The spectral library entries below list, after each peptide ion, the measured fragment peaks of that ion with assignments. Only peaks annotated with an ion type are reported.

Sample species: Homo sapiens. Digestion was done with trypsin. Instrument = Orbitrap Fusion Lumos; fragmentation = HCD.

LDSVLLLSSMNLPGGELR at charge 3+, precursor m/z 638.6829
175.118	111	y1
201.123	64	a2
229.118	82	b2
244.093	27	GGE internal
284.124	66	DSV-H2O internal
288.203	139	y2
298.140	99	b3-H2O
300.191	34	SVL internal
302.135	27	DSV internal
314.674	167	y6^2
316.151	55	b3
333.122	36	SMN internal
341.145	91	PGGE internal
397.208	73	b4-H2O
415.217	55	b4
420.156	28	SSMN internal
454.231	53	PGGEL internal
500.310	29	a5
510.291	60	b5-H2O
528.304	72	b5
531.289	226	y5
611.317	76	y6-NH3
623.376	41	b6-H2O
628.341	999	y6
641.387	70	b6
736.457	49	b7-H2O
741.423	68	y7
838.437	29	y8-NH3
855.467	120	y8
986.508	34	y9
1143.556	27	y11-NH3
1160.574	34	y11
1161.580	42	y11+i
Estimated confidence: 99%

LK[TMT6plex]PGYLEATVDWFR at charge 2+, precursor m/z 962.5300
120.081	23	immonium F
136.076	25	immonium Y
155.081	36	PG internal
158.092	34	y1-NH3
159.091	65	immonium W
175.118	228	y1
230.170	546	tag ion
305.161	61	y2-NH3
306.161	40	WF-CO internal
314.169	21	LEA internal
318.145	100	PGY internal
322.187	38	y2
334.154	24	WF internal
431.231	47	PGYL internal
443.354	53	a2
454.324	91	b2-NH3
471.350	792	b2
491.239	51	y3-NH3
508.267	801	y3
515.810	21	b7^2
551.330	21	b8^2
560.272	72	y9-NH3^2
606.273	35	y4-NH3
623.292	41	y4
625.423	18	b4
631.309	54	PGYLEA internal
760.492	37	a5
788.490	61	b5
823.409	41	y6
894.448	158	y7
901.570	60	b6
905.991	70	y13^2
954.028	50	p-NH3^2
1023.501	65	y8
1030.608	53	b7
1101.652	31	b8
1136.576	51	y9
1137.576	65	y9+i
1202.685	19	b9
1356.666	27	y11
1416.797	78	b11
1417.795	90	b11+i
1435.699	22	y12-H2O
1436.700	43	y12-NH3
1453.713	573	y12
1454.716	999	y12+i
Estimated confidence: 99%

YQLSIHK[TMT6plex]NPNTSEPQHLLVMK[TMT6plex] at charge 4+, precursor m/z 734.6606
110.071	969	immonium H
136.075	524	immonium Y
230.170	912	tag ion
251.149	155	IH internal
275.103	121	b2-NH3
292.129	384	b2
363.176	139	PQH internal
376.275	649	y1
507.317	711	y2
606.386	733	y3
607.346	220	b8^2
719.468	999	y4
806.931	124	b12^2
832.558	283	y5
844.463	125	y18^3
862.447	129	b13-H2O^2
871.460	299	b13^2
919.974	143	b14^2
984.023	310	b15^2
Estimated confidence: 99%